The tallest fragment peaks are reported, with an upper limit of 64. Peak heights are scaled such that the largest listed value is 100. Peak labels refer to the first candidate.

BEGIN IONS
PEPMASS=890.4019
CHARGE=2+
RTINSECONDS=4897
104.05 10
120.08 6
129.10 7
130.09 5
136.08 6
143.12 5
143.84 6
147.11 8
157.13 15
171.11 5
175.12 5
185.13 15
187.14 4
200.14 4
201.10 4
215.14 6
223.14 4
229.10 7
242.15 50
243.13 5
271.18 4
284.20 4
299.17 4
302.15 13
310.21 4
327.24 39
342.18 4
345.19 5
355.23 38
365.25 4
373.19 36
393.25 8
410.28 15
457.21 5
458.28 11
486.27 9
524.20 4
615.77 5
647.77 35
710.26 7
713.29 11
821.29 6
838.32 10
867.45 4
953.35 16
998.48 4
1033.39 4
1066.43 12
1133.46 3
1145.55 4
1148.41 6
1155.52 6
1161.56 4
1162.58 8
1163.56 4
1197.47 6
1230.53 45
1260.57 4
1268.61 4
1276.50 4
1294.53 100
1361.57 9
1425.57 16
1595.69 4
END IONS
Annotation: y1 = 147.11, y4 = 524.20, y6 = 710.26, y7 = 838.32, y8 = 953.35, y9 = 1066.43, y10 = 1197.47, y11 = 1294.53, y11(2+) = 647.77, y12 = 1425.57, y12(2+) = 713.29, b2 = 185.13, b3 = 242.15, b4 = 355.23, b5 = 486.27, y1-18 = 129.10, y1-17 = 130.09, y7-17 = 821.29, y11-64 = 1230.53, y11-64(2+) = 615.77, y12-64 = 1361.57, a2 = 157.13, a4 = 327.24, a5 = 458.28, IG-28 internal = 143.12, IG internal = 171.11, MP-28 internal = 201.10, MP internal = 229.10, IGL internal = 284.20, GLM internal = 302.15, LMP internal = 342.18, PMID internal = 457.21, immonium M = 104.05
Rank 1: AIGLMPMIDQGEM(+15.99)DDK (0.99)
PTMs: oxidation on M13; Precursor mass error: +0.2 ppm; Cleavages seen: 11 of 15; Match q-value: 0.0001; Observed mass: 1778.789 Da; Residues the ladder does not order: A1-I2, G11-E12, M13-D15

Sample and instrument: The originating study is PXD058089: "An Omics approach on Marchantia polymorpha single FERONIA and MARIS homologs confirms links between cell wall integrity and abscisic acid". The material is from Marchantia polymorpha. Conditions of this sample: run type: fraction series; material: thallus with rhizoids; pooled conditions: Tak-1, Tak-2, Mpfer-1, Mpmri-1; extract: strong cation exchange fractionation; fraction: SCX fraction 5. Protease used: trypsin. The measurements used Q Exactive Plus as the mass spectrometer and HCD for fragmentation.